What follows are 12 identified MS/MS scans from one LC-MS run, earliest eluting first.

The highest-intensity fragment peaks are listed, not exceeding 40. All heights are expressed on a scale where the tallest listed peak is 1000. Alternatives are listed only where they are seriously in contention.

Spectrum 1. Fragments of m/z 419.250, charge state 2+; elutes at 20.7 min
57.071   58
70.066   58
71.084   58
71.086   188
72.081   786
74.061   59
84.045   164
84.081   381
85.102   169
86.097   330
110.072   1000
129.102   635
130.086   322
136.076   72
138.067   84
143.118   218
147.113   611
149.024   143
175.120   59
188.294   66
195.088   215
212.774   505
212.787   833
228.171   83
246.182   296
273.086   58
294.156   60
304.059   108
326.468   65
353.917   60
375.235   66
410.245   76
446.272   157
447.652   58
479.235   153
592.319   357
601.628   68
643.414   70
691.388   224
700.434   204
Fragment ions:
- 147.113: y1
- 246.182: y2
- 643.414: y6
- 700.434: y7
- 195.088: b2
- 294.156: b3
- 479.235: b5
- 592.319: b6
- 691.388: b7
- 129.102: y1-H2O
- 130.086: y1-NH3
- 228.171: y2-H2O
- 410.245: parent-H2O 2+
- 72.081: V immonium
- 84.045: Q-NH3 immonium
- 84.081: K-NH3 immonium
- 86.097: L/I immonium
- 110.072: H immonium
Candidate: HGVQGIVK (prob. 0.99)
Elemental formula: C37H64N12O10 | Calculated mass: 836.4868 Da | Bond coverage: 6 of 7 | Protein: 2-deoxy-D-gluconate 3-dehydrogenase (CNAG_00126, J9VD96)

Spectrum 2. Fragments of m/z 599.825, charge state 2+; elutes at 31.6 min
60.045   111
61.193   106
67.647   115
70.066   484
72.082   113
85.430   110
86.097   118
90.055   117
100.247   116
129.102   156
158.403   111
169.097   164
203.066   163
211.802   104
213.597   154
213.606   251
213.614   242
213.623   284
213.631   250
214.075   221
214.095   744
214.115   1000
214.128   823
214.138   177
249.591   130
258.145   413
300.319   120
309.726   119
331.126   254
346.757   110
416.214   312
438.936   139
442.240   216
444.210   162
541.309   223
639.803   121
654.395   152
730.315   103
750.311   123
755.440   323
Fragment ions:
- 442.240: y4
- 541.309: y5
- 654.395: y6
- 755.440: y7
- 331.126: b4
- 444.210: b5
- 129.102: y1-H2O
- 416.214: a5
- 60.045: S immonium
- 72.082: V immonium
- 86.097: L/I immonium
Candidate: AGSDITIVAHSK (prob. 0.90)
Elemental formula: C51H87N15O18 | Calculated mass: 1197.6354 Da | Bond coverage: 5 of 11 | Protein: Pyruvate dehydrogenase E1 component subunit beta (CNAG_05059, J9VJC0)

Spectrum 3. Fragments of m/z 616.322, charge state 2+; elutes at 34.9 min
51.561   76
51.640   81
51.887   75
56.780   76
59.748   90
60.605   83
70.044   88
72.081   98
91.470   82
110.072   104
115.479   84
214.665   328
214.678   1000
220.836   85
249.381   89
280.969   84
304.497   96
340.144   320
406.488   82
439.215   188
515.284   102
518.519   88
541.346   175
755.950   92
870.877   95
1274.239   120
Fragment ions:
- 541.346: y5
- 515.284: y9 2+
- 340.144: b3
- 439.215: b4
- 72.081: V immonium
- 110.072: H immonium
Candidate: AMHVHDLPVGR (prob. 0.90)
Elemental formula: C53H86N18O14S | Calculated mass: 1230.6292 Da | Bond coverage: 4 of 10 | Protein: Peroxiredoxin (Alkyl hydroperoxide reductase subunit C) (CNAG_03482, J9VQF1)

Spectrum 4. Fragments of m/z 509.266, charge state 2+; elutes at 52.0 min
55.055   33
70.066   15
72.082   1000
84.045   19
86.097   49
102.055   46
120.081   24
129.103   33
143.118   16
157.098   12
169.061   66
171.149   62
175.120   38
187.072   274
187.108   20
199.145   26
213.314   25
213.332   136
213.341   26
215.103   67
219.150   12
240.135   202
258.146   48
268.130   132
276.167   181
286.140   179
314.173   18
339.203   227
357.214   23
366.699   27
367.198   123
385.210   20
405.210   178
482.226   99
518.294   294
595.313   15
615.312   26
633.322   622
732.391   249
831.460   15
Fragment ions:
- 175.120: y1
- 276.167: y2
- 405.210: y3
- 518.294: y4
- 633.322: y5
- 732.391: y6
- 366.699: y6 2+
- 831.460: y7
- 187.072: b2
- 286.140: b3
- 385.210: b4
- 615.312: y5-H2O
- 169.061: b2-H2O
- 268.130: b3-H2O
- 367.198: b4-H2O
- 482.226: b5-H2O
- 595.313: b6-H2O
- 102.055: a1
- 258.146: a3
- 357.214: a4
- 129.103: GV-CO internal
- 157.098: GV internal
- 171.149: VV-CO internal
- 187.108: VD-CO internal
- 199.145: VV internal
- 215.103: VD internal
- 314.173: VVD internal
- 72.082: V immonium
- 84.045: E-H2O immonium
- 86.097: L/I immonium
Candidate: EGVVDLETR (prob. 0.99)
Elemental formula: C42H72N12O17 | Calculated mass: 1016.5138 Da | Bond coverage: 7 of 8 | Protein: Lysine--tRNA ligase (CNAG_04179, J9VU49)

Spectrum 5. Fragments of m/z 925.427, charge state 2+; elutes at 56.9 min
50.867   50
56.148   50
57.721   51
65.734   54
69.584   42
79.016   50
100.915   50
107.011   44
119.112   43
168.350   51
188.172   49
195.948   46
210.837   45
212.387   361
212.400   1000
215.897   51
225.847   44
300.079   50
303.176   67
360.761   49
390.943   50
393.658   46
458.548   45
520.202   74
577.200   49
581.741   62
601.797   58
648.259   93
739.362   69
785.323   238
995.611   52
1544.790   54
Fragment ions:
- 303.176: y3
- 601.797: y12 2+
- 739.362: y14 2+
- 520.202: b5
- 648.259: b6
- 785.323: b7
Candidate: GAEDFQHPSTGLGSYAGR (prob. 0.90)
Elemental formula: C79H116N24O28 | Calculated mass: 1848.8391 Da | Bond coverage: 5 of 17 | Protein: Transketolase (CNAG_07445, J9VL23)

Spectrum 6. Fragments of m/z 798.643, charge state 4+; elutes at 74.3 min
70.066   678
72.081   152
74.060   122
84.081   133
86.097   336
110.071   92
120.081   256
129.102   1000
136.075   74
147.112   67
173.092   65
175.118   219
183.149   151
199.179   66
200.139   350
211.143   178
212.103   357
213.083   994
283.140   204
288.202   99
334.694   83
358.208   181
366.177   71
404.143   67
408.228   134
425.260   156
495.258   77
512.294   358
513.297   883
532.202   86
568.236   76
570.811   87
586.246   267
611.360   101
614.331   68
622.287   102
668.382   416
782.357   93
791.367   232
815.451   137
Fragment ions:
- 175.118: y1
- 288.202: y2
- 425.260: y3
- 512.294: y4
- 611.360: y5
- 668.382: y6
- 334.694: y6 2+
- 815.451: y7
- 408.228: y7 2+
- 513.297: y9 2+
- 570.811: y10 2+
- 614.331: y11 2+
- 358.208: b4
- 495.258: b11 2+
- 791.367: b16 2+
- 212.103: b3-H2O
- 782.357: b16-H2O 2+
- 173.092: AT internal
- 183.149: PL-CO internal
- 200.139: AK internal
- 211.143: PL internal
- 283.140: PNA internal
- 586.246: PNATSD internal
- 70.066: P immonium
- 72.081: V immonium
- 74.060: T immonium
- 84.081: K-NH3 immonium
- 86.097: L/I immonium
- 110.071: H immonium
- 120.081: F immonium
Candidate: ASAKPAPASAHDNDTFPNATSDPLFGVSHLR (prob. 0.90)
Elemental formula: C139H211N41O46 | Calculated mass: 3190.5432 Da | Bond coverage: 13 of 30 | Protein: Glutathione S-transferase omega-like 2 (CNAG_01893, J9VZJ8)

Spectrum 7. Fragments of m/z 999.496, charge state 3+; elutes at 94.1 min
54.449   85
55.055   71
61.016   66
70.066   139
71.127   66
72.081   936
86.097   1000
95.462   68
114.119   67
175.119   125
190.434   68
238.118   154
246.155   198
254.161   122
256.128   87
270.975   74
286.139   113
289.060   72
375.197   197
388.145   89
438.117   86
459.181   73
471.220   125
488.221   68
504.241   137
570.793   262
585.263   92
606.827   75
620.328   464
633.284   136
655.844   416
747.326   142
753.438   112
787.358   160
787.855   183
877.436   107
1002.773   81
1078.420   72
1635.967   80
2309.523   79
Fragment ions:
- 175.119: y1
- 246.155: y2
- 375.197: y3
- 504.241: y4
- 633.284: y5
- 747.326: y6
- 787.358: y14 2+
- 254.161: b2
- 753.438: b6
- 570.793: b10 2+
- 620.328: b11 2+
- 655.844: b12 2+
- 238.118: PSA-H2O internal
- 256.128: PSA internal
- 286.139: ADV internal
- 388.145: SNAD internal
- 459.181: SQNE internal
- 471.220: NELN internal
- 585.263: PSASQN internal
- 70.066: P immonium
- 72.081: V immonium
- 86.097: L/I immonium
- 787.855: y14 2+ isotope
Candidate: RPWTLVSNADVALPSASQNELNEEEAR (prob. 0.90)
Elemental formula: C127H202N38O46 | Calculated mass: 2995.4635 Da | Bond coverage: 12 of 26 | Protein: Glutamate dehydrogenase (CNAG_01577, J9VTK1)

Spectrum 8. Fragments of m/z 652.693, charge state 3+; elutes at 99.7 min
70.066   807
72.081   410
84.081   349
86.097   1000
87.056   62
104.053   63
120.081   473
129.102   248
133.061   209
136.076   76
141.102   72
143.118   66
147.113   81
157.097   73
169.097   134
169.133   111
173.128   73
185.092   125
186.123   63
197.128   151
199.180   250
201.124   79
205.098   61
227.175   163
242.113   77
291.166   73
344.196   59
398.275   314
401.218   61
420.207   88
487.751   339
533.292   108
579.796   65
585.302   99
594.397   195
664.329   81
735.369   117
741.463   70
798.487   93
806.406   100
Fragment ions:
- 147.113: y1
- 291.166: y3
- 420.207: y4
- 533.292: y5
- 664.329: y6
- 735.369: y7
- 806.406: y8
- 487.751: y10 2+
- 579.796: y12 2+
- 398.275: b4
- 594.397: b6
- 741.463: b7
- 798.487: b8
- 129.102: y1-H2O
- 141.102: PA-CO internal
- 157.097: VG internal
- 169.097: PA internal
- 169.133: PV-CO internal
- 185.092: PS internal
- 197.128: PV internal
- 205.098: FG internal
- 242.113: GPS internal
- 344.196: PVF internal
- 401.218: PVFG internal
- 585.302: PVFGPS internal
- 70.066: P immonium
- 72.081: V immonium
- 84.081: K-NH3 immonium
- 86.097: L/I immonium
- 104.053: M immonium
- 120.081: F immonium
Candidate: KVGIPVFGPSPAAAMLEGSK (prob. 0.99)
Elemental formula: C89H146N22O25S | Calculated mass: 1955.0550 Da | Bond coverage: 12 of 19 | Protein: Bifunctional purine biosynthetic protein ADE5,7 (ADE57, J9VYP5)

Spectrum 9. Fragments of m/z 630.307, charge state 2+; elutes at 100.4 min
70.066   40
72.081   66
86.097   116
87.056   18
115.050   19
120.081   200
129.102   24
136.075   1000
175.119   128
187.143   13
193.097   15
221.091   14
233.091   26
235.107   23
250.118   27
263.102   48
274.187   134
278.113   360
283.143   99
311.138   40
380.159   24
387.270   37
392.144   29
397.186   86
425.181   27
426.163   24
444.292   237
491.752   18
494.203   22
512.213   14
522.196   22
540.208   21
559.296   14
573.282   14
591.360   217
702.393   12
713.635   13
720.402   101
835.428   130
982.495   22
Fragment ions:
- 175.119: y1
- 274.187: y2
- 387.270: y3
- 444.292: y4
- 591.360: y5
- 720.402: y6
- 835.428: y7
- 982.495: y8
- 491.752: y8 2+
- 573.282: y9 2+
- 115.050: b2
- 278.113: b3
- 425.181: b4
- 540.208: b5
- 702.393: y6-H2O
- 522.196: b5-H2O
- 87.056: a2
- 250.118: a3
- 397.186: a4
- 512.213: a5
- 193.097: GY-CO internal
- 221.091: GY internal
- 235.107: FD-CO internal
- 263.102: FD internal
- 283.143: YF-CO internal
- 311.138: YF internal
- 392.144: FDE internal
- 426.163: YFD internal
- 72.081: V immonium
- 86.097: L/I immonium
- 120.081: F immonium
- 136.075: Y immonium
Candidate: GGYFDEFGIVR (prob. 0.99)
Elemental formula: C59H82N14O17 | Calculated mass: 1258.5982 Da | Bond coverage: 9 of 10 | Protein: Glucose-6-phosphate 1-dehydrogenase (CNAG_03245, J9VSV4)

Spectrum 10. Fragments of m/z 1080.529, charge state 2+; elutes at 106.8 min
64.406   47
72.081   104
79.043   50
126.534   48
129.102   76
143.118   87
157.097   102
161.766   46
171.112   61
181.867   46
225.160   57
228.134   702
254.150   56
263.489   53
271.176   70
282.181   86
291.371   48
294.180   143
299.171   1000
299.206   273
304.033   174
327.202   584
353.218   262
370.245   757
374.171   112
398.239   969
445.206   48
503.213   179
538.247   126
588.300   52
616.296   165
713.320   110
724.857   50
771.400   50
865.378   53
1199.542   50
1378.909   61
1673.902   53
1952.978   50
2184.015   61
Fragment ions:
- 294.180: y2
- 538.247: y4
- 157.097: b2
- 228.134: b3
- 327.202: b4
- 398.239: b5
- 771.400: b8
- 129.102: a2
- 299.206: a4
- 370.245: a5
- 143.118: VA-CO internal
- 171.112: VA internal
- 282.181: LPA internal
- 374.171: PFE internal
- 445.206: APFE internal
- 503.213: PFEE internal
- 616.296: PFEEL internal
- 72.081: V immonium
Candidate: GVAVAPFEELPANPTEEDFK (prob. 0.90)
Elemental formula: C98H146N22O33 | Calculated mass: 2159.0423 Da | Bond coverage: 7 of 19 | Protein: Phosphoribosylaminoimidazole carboxylase (ADE2, P0C017)

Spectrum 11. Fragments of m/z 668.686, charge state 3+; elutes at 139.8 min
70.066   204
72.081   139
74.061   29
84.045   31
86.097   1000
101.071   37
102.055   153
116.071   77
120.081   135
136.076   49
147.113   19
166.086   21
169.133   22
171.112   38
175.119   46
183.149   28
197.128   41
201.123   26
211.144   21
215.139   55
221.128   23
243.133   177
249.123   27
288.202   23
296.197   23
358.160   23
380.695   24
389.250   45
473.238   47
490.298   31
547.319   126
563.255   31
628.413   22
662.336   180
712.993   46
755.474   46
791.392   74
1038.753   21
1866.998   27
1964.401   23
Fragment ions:
- 175.119: y1
- 288.202: y2
- 389.250: y3
- 490.298: y4
- 547.319: y5
- 791.392: y7
- 563.255: b5
- 662.336: b6
- 169.133: VP-CO internal
- 197.128: VP internal
- 215.139: TL internal
- 243.133: LE internal
- 296.197: VPV internal
- 358.160: LED internal
- 70.066: P immonium
- 72.081: V immonium
- 74.061: T immonium
- 84.045: E-H2O immonium
- 86.097: L/I immonium
- 102.055: E immonium
- 120.081: F immonium
Candidate: NPFGFVPVLELEDGTTLR (prob. 0.90)
Elemental formula: C92H142N22O28 | Calculated mass: 2003.0364 Da | Bond coverage: 8 of 17 | Protein: Elongation factor 1-gamma (CNAG_00417, J9VLI9)

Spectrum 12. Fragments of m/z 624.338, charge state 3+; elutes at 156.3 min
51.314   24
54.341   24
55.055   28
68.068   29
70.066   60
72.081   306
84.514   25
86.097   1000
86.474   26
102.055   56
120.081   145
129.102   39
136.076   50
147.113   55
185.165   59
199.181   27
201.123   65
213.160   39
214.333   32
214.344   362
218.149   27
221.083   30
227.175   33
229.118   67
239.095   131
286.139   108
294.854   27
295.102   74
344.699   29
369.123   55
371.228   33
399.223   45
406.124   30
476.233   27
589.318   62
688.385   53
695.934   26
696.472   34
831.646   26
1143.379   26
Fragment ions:
- 147.113: y1
- 218.149: y2
- 476.233: y4
- 589.318: y5
- 688.385: y6
- 344.699: y6 2+
- 229.118: b2
- 129.102: y1-H2O
- 201.123: a2
- 185.165: IV-CO internal
- 213.160: IV internal
- 371.228: LGSI internal
- 72.081: V immonium
- 86.097: L/I immonium
- 102.055: E immonium
Candidate: VENELGSIVEIVIEEAK (prob. 0.90)
Elemental formula: C82H139N19O30 | Calculated mass: 1869.9935 Da | Bond coverage: 6 of 16 | Protein: NADH dehydrogenase (Ubiquinone) 1 alpha subcomplex 5 (CNAG_06226, J9W0I3)

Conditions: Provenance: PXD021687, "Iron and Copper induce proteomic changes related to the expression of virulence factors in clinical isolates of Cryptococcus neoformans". The sample is from Cryptococcus neoformans VNI. The study asks how combined iron and copper exposure changes the cytoplasmic proteome of two clinical isolates of Cryptococcus neoformans var. grubii VNI with high and low pathogenicity. Each isolate was grown in minimal medium with or without 50 µM iron plus 500 µM copper, in four biological replicates, and the conditions were compared by label-free quantitative proteomics. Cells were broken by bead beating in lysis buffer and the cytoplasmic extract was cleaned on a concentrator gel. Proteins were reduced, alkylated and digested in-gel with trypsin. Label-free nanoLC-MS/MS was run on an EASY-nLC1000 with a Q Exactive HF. Recorded for this sample: strain: clinical isolate 2807 (VNI); material: cytoplasmic protein extract of yeast cells; medium: minimal medium. Cleavage enzyme: trypsin. Instrument: Q Exactive HF.